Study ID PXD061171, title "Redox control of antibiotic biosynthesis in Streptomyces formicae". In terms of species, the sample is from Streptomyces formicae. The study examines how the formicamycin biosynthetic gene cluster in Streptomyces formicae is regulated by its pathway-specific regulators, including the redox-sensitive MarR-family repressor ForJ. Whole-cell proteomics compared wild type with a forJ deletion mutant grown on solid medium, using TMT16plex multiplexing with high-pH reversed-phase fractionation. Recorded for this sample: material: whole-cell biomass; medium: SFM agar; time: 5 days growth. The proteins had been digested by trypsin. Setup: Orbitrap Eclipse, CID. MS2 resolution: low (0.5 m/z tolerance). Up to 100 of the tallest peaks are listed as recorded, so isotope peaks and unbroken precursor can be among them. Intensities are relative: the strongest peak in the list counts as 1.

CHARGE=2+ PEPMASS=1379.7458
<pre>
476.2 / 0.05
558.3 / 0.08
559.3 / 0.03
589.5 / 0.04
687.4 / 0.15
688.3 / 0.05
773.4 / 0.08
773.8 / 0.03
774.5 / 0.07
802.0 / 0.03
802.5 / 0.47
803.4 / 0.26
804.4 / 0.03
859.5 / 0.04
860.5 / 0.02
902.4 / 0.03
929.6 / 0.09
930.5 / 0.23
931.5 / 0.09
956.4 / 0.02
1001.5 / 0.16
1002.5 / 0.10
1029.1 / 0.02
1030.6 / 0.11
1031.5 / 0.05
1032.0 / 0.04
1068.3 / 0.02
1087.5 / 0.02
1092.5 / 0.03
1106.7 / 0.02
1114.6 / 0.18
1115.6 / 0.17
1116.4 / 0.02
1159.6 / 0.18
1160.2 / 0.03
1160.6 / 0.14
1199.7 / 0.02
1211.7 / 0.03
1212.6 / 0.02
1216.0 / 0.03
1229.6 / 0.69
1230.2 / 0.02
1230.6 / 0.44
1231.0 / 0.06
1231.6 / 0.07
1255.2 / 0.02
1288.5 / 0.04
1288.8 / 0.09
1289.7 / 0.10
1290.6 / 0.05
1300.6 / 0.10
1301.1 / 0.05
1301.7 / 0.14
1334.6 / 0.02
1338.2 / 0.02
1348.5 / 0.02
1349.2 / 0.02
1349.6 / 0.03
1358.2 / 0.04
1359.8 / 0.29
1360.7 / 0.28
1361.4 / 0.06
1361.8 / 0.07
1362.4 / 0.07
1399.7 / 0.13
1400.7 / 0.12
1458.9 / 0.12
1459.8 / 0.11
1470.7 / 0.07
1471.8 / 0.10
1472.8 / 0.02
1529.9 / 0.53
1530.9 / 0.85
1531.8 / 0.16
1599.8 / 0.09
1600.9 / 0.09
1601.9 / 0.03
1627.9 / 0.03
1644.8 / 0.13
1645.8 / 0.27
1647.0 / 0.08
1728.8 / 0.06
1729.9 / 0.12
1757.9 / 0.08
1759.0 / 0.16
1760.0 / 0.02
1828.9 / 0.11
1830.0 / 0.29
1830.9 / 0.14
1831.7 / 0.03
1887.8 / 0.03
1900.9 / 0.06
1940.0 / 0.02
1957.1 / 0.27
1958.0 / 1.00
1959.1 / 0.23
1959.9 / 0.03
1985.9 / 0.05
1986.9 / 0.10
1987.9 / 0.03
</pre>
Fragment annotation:
476.2: y4
589.5: y5
773.4: y7
929.6: y9
1030.6: y10
1159.6: y11
1288.8: y12
1359.8: y13
1458.9: y14
1529.9: y15
1644.8: y16
1757.9: y17
1828.9: y18
1957.1: y20
558.3: b3
687.4: b4
802.5: b5
859.5: b6
930.5: b7
1001.5: b8
1114.6: b9
1229.6: b10
1300.6: b11
1399.7: b12
1470.7: b13
1599.8: b14
1728.8: b15
1830.0: b16
1985.9: b18
1627.9: y16-NH3
1940.0: y20-NH3
1211.7: b10-H2O
1958.0: a18
559.3: b3 iso1
688.3: b4 iso1
803.4: b5 iso1
860.5: b6 iso1
931.5: b7 iso1
1002.5: b8 iso1
1031.5: y10 iso1
1115.6: b9 iso1
1212.6: b10-H2O iso1
1360.7: y13 iso1
1400.7: b12 iso1
1459.8: y14 iso1
1600.9: b14 iso1
1830.9: b16 iso1
Rank 1: (tmtpro)-GPVEDGAALDAVAEETGVALLSLTR [0.99]
Molecular formula: C113[13C]7H201N29[15N]2O42; Calculated monoisotopic mass: 2757.4721 Da; Precursor mass error: +1.8 ppm; Matched intensity: 64%; Bonds covered: 17 of 24; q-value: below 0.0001; Protein match: Putative DNA-binding protein (KY5_7737, A0A291QMU8); Measured neutral mass: 2757.477 Da